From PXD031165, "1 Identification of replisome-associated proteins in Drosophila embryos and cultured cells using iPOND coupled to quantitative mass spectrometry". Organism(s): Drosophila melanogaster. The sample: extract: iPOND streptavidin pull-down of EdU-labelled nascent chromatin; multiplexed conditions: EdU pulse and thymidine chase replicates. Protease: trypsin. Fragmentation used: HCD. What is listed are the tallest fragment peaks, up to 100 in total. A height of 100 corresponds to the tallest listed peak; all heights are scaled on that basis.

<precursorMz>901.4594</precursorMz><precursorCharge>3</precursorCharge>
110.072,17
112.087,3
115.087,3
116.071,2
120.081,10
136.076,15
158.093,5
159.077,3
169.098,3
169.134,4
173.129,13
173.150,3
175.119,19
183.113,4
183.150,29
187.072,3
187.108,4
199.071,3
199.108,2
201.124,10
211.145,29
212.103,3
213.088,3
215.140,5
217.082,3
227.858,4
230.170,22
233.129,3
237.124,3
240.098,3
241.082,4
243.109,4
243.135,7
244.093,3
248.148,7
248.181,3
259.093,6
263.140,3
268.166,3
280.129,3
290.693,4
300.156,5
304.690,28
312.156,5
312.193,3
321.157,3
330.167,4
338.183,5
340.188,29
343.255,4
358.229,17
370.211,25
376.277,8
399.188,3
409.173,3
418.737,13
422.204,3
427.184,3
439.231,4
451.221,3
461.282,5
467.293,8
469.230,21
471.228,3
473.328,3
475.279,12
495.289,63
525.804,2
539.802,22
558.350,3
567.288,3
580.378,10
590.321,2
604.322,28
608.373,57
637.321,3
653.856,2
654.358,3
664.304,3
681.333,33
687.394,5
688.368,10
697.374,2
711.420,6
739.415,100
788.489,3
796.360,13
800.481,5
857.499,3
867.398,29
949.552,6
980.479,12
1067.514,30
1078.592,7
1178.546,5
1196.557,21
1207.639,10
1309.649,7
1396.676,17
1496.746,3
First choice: [TMT6plex]-QHIMPLEEVSLESIADNQTYR
Match confidence: 99%
Alternatives: none
Modified residues: a TMT 6/10/11-plex tag on the N-terminus
Elemental formula: C114[13C]4H189N30[15N]O39S
Error: -0.8 ppm
Source protein: Pleckstrin homology domain-containing family F member 1 homolog (rush, O76902)
Organism: Drosophila melanogaster
Stretches of unproven order: none
Annotation: {"175.119": "y1", "338.183": "y2", "439.231": "y3", "567.288": "y4", "681.333": "y5", "796.360": "y6", "867.398": "y7", "980.479": "y8", "1067.514": "y9", "1196.557": "y10", "1309.649": "y11", "1396.676": "y12", "358.229": "b1", "495.289": "b2", "248.148": "b2 2+", "608.373": "b3", "304.690": "b3 2+", "739.415": "b4", "370.211": "b4 2+", "418.737": "b5 2+", "949.552": "b6", "475.279": "b6 2+", "1078.592": "b7", "539.802": "b7 2+", "1207.639": "b8", "604.322": "b8 2+", "653.856": "b9 2+", "697.374": "b10 2+", "158.093": "y1-NH3", "321.157": "y2-NH3", "422.204": "y3-NH3", "664.304": "y5-NH3", "1178.546": "y10-H2O", "688.368": "b10-H2O 2+", "467.293": "a2", "580.378": "a3", "711.420": "a4", "159.077": "internal-AD-CO", "169.098": "internal-VS-H2O", "173.129": "internal-SL-CO", "183.113": "internal-SL-H2O", "183.150": "internal-PL-CO", "187.072": "internal-AD", "187.108": "internal-VS", "199.071": "internal-ES-H2O", "201.124": "internal-SL", "211.145": "internal-PL", "215.140": "internal-LE-CO", "217.082": "internal-ES", "241.082": "internal-EE-H2O", "243.109": "internal-NQ", "243.135": "internal-LE", "259.093": "internal-EE", "300.156": "internal-IAD", "312.156": "internal-SLE-H2O", "330.167": "internal-SLE", "340.188": "internal-PLE", "469.230": "internal-PLEE", "471.228": "internal-MPLE", "110.072": "imm(H)", "112.087": "imm(R-NH3)", "136.076": "imm(Y)", "230.170": "cleaved tag", "654.358": "b9 2+ iso1"}